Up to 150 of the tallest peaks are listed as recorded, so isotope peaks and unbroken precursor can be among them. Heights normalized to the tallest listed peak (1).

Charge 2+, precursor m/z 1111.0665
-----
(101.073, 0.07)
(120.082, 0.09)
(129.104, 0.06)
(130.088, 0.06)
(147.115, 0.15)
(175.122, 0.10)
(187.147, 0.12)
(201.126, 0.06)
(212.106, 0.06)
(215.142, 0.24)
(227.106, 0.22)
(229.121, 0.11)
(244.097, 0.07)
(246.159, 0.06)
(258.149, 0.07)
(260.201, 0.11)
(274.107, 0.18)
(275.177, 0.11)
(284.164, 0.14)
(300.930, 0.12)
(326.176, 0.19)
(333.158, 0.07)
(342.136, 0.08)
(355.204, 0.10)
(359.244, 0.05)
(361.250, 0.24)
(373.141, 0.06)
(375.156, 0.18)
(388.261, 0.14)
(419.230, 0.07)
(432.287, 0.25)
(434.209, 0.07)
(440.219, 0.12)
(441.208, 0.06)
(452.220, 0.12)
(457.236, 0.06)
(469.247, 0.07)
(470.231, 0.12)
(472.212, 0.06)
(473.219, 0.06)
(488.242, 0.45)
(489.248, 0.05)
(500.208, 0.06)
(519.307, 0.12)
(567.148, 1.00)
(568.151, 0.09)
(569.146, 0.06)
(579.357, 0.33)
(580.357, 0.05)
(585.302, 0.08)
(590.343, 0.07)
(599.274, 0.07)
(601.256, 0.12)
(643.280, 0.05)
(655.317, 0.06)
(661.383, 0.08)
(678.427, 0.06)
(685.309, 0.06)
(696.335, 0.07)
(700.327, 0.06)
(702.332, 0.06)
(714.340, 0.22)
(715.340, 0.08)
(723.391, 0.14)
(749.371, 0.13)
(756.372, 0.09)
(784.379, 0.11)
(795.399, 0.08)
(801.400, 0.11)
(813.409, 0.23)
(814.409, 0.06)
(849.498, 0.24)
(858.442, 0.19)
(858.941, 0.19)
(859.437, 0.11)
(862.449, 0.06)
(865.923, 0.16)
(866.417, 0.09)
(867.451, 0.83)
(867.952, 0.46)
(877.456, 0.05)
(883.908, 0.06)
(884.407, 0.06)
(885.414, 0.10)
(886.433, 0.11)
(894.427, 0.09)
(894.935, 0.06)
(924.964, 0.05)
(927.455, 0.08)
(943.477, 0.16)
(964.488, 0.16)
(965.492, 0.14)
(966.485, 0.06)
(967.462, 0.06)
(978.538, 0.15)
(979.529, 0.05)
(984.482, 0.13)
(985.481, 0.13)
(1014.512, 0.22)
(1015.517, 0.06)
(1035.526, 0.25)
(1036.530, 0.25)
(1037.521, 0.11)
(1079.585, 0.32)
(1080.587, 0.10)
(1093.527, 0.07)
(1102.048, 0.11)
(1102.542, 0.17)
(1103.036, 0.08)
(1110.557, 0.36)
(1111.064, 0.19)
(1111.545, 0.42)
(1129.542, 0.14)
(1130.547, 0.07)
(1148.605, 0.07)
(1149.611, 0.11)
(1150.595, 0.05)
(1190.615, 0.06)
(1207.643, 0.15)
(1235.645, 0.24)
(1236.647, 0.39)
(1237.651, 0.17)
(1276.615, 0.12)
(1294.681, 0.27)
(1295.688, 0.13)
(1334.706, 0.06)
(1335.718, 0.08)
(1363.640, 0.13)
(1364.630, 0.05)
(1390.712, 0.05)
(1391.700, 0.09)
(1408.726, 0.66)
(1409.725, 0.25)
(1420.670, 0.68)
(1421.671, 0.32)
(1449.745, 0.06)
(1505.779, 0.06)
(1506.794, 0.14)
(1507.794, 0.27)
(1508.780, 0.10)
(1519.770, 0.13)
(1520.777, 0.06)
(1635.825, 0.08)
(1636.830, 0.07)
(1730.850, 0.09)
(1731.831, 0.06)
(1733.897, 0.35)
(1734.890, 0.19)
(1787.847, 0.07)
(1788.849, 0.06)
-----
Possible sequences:
1. LTSADPEVNSQTEGNVFATLK 99%
Formula: C95H153N25O36
Monoisotopic mass: 2220.0910 Da
Bonds covered: 17 of 20
Residues the ladder does not order: L1-T2, S3-A4, G14-N15
Peaks accounted for: y1 +K = 147.115; y2 +L = 260.201; y3 +T = 361.250; y4 +A = 432.287; y5 +F = 579.357; y6 +V = 678.427; y8 +GN = 849.498; y9 +E = 978.538; y10 +T = 1079.585; y11 +Q = 1207.643; y12 +S = 1294.681; y13 +N = 1408.726; y14 +V = 1507.794; y16 +PE = 1733.897; y16^2+ = 867.451; y17^2+ +D = 924.964; b2 +LT = 215.142; b5 +SAD = 488.242; b6 +P = 585.302; b7 +E = 714.340; b8 +V = 813.409; b9 +N = 927.455; y1-18 = 129.104; y1-17 = 130.088; y11-17 = 1190.615; y13-18 = 1390.712; y13-17 = 1391.700; y16-18^2+ = 858.442; b3-18 = 284.164; b4-18 = 355.204; b5-18 = 470.231; b7-18 = 696.335; b8-18 = 795.399; a2 = 187.147; parent^2+ = 1111.064; internal EV-28 = 201.126; internal PE = 227.106; internal EV = 229.121; internal SAD = 274.107; internal PEV = 326.176; internal DPE = 342.136; internal TSAD = 375.156; internal PEVN = 440.219; internal PEVNSQ = 655.317; Imm-Q = 101.073; Imm-F = 120.082; b5 13C = 489.248; y5 13C = 580.357; b7 13C = 715.340; b8 13C = 814.409; y16-18^2+ 13C = 858.941; y16-18^2+ 13C2 = 859.437; y16^2+ 13C = 867.952; y10 13C = 1080.587; y12 13C = 1295.688; y13 13C = 1409.725; y16 13C = 1734.890

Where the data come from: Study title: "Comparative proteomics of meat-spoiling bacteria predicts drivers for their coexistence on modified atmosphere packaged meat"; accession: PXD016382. The sample: material: bacterial cells; medium: meat simulation medium; time: exponential growth phase. The digesting enzyme was trypsin. Recorded with HCD fragmentation (instrument: Q Exactive HF-X).